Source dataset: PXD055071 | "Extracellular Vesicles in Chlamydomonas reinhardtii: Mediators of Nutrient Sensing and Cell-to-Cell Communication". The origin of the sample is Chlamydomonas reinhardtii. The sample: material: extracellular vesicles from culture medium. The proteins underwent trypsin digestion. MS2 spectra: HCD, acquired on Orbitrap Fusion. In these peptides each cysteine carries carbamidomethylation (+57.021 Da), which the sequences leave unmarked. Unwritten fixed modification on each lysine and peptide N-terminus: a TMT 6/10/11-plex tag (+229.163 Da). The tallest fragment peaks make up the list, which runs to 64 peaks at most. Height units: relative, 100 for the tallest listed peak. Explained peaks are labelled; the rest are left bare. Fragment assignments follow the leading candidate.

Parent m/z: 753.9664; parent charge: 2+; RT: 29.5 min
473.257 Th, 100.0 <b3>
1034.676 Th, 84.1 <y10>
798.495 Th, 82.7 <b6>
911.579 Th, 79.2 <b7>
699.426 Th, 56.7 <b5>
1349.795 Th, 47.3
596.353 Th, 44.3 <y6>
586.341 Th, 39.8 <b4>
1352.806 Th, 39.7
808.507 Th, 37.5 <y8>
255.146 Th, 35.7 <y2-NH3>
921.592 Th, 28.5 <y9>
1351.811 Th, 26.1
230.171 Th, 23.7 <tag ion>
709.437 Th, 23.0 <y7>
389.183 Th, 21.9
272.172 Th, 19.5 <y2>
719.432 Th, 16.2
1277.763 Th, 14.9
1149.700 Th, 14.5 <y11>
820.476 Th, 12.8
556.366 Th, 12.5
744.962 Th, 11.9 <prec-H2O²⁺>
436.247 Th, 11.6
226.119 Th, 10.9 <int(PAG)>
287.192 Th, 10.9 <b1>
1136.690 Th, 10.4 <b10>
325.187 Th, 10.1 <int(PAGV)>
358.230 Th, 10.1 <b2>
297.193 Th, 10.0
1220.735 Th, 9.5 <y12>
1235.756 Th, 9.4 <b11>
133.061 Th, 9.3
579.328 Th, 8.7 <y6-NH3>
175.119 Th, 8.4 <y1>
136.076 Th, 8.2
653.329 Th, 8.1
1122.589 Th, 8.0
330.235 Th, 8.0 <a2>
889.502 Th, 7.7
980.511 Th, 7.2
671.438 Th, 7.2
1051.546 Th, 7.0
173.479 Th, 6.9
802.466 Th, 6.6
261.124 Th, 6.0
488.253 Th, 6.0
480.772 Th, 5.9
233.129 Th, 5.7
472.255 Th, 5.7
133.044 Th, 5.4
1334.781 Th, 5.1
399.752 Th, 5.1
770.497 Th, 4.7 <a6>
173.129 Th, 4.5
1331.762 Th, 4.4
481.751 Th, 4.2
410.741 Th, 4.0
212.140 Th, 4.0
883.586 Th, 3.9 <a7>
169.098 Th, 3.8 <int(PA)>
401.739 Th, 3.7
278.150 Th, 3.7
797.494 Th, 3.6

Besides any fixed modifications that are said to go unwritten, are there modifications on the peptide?
Modifications to report: none.

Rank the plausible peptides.
* GADLIVIPAGVPR (confident)

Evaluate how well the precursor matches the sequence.
The theoretical value, m/z 753.9639, yields a relative error of +3.3 ppm.

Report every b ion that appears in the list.
b1, b2, b3, b4, b5, b6, b7, b10 and b11.

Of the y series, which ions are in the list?
y1, y2, y6, y7, y8, y9, y10, y11 and y12.

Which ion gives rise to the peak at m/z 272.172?
That's y2 at m/z 272.172, in other words the last 2 residues (PR), charge 1+.